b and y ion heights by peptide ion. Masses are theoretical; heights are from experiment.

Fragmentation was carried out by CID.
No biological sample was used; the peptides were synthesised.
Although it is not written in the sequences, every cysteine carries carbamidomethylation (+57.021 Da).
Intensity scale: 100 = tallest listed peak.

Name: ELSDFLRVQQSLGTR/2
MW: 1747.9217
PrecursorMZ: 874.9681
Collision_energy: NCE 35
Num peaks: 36
276.167 1 y2
330.166 1 b3
333.188 2 y3
395.214 1 y7^2
431.227 1 b7^2
445.193 1 b4
446.272 2 y4
522.799 1 y9^2
533.304 4 y5
544.790 1 b9^2
579.341 2 y10^2
592.261 1 b5
652.875 100 y11^2
661.363 4 y6
705.345 1 b6
710.389 5 y12^2
737.388 1 b13^2
753.905 5 y13^2
787.912 1 b14^2
789.421 9 y7
810.447 34 y14^2
861.446 4 b7
888.490 12 y8
960.515 2 b8
1044.591 1 y9
1088.573 3 b9
1157.675 1 y10
1216.632 3 b10
1303.664 3 b11
1304.743 3 y11
1416.748 4 b12
1419.770 1 y12
1473.770 1 b13
1506.802 1 y13
1574.817 3 b14
1619.886 1 y14

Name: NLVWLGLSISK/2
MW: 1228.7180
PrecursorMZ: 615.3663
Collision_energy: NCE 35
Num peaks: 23
228.134 18 b2
234.145 4 y2
274.176 1 y5^2
327.203 47 b3
347.229 6 y3
359.229 1 y7^2
434.261 18 y4
452.269 1 y8^2
501.803 6 y9^2
513.282 14 b4
547.345 6 y5
558.345 1 y10^2
604.366 37 y6
626.366 14 b5
683.388 3 b6
717.451 24 y7
796.472 11 b7
883.504 6 b8
903.530 100 y8
996.588 1 b9
1002.598 59 y9
1083.620 3 b10
1115.682 1 y10

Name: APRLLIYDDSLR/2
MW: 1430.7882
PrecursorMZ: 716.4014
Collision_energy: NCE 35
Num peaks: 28
288.203 2 y2
325.198 6 b3
375.235 77 y3
384.680 1 y6^2
414.261 1 b7^2
438.282 3 b4
441.222 1 y7^2
471.774 1 b8^2
490.262 89 y4
529.287 1 b9^2
551.366 5 b5
554.306 1 y9^2
572.803 2 b10^2
605.289 6 y5
629.346 1 b11^2
632.356 31 y10^2
664.450 12 b6
680.883 2 y11^2
768.352 16 y6
827.514 6 b7
881.436 16 y7
942.541 100 b8
994.520 16 y8
1057.568 90 b9
1107.604 22 y9
1144.600 7 b10
1257.684 12 b11
1263.706 1 y10

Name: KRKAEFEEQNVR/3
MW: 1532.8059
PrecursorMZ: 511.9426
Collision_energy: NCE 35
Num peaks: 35
143.105 1 b2^2
175.119 11 y1
194.619 1 y3^2
207.153 1 b3^2
242.671 1 b4^2
258.648 2 y4^2
274.187 10 y2
285.203 6 b2
323.169 1 y5^2
380.727 33 b6^2
388.230 36 y3
413.298 5 b3
461.225 8 y7^2
484.335 7 b4
509.769 1 b8^2
516.289 49 y4
525.746 1 y8^2
561.265 1 y9^2
573.799 17 b9^2
613.378 29 b5
625.312 6 y10^2
630.820 12 b10^2
645.331 100 y5
680.354 17 b11^2
703.363 13 y11^2
760.446 9 b6
774.374 39 y6
889.489 7 b7
921.442 13 y7
1018.532 2 b8
1050.485 1 y8
1121.522 1 y9
1146.590 1 b9
1249.617 1 y10
1260.633 1 b10

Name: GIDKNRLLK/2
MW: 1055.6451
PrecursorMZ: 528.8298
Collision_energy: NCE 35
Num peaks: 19
171.113 7 b2
260.197 11 y2
265.195 1 y4^2
286.140 6 b3
322.216 5 y5^2
342.693 6 b6^2
373.281 8 y3
386.264 100 y6^2
399.235 16 b7^2
414.235 3 b4
443.777 66 y7^2
455.777 48 b8^2
500.319 9 y8^2
643.425 44 y5
684.379 11 b6
771.520 12 y6
797.463 22 b7
886.547 23 y7
910.547 64 b8

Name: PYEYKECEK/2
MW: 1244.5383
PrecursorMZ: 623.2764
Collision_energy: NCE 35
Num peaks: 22
261.123 42 b2
276.155 5 y2
283.118 2 y4^2
341.166 1 b5^2
347.165 3 y5^2
390.166 32 b3
428.697 7 y6^2
436.186 12 y3
485.702 5 b7^2
493.218 14 y7^2
550.224 22 b8^2
553.229 30 b4
565.229 24 y4
574.750 54 y8^2
681.324 8 b5
693.324 24 y5
810.367 11 b6
856.387 55 y6
970.398 7 b7
985.430 100 y7
1099.440 24 b8
1148.493 18 y8

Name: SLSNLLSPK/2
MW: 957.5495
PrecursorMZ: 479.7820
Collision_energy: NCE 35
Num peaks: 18
147.113 1 y1
201.123 26 b2
244.166 10 y2
279.186 1 y5^2
288.155 3 b3
331.198 69 y3
379.724 3 y7^2
402.198 1 b4
436.266 2 y8^2
444.282 15 y4
515.282 8 b5
557.366 3 y5
628.366 35 b6
671.409 6 y6
715.398 8 b7
758.441 100 y7
812.451 1 b8
871.525 1 y8

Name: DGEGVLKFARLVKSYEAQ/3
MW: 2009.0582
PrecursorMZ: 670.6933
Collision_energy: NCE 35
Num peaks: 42
218.114 5 y2
302.098 3 b3
347.156 1 y3
350.187 1 b7^2
359.120 3 b4
363.177 1 y6^2
458.188 4 b5
459.240 1 b9^2
469.253 1 y8^2
510.219 1 y4
537.291 5 b10^2
571.272 4 b6
582.822 4 y10^2
593.833 1 b11^2
597.251 3 y5
643.367 11 b12^2
656.356 12 y11^2
699.367 2 b7
707.414 5 b13^2
720.404 17 y12^2
725.346 4 y6
750.930 4 b14^2
776.946 48 y13^2
824.415 3 y7
826.480 11 y14^2
832.462 8 b15^2
846.436 8 b8
854.991 39 y15^2
896.983 39 b16^2
917.473 1 b9
919.512 6 y16^2
932.502 100 b17^2
937.499 2 y8
948.023 3 y17^2
1073.574 1 b10
1093.600 1 y9
1164.637 1 y10
1186.658 1 b11
1285.726 5 b12
1311.706 1 y11
1413.821 1 b13
1439.801 1 y12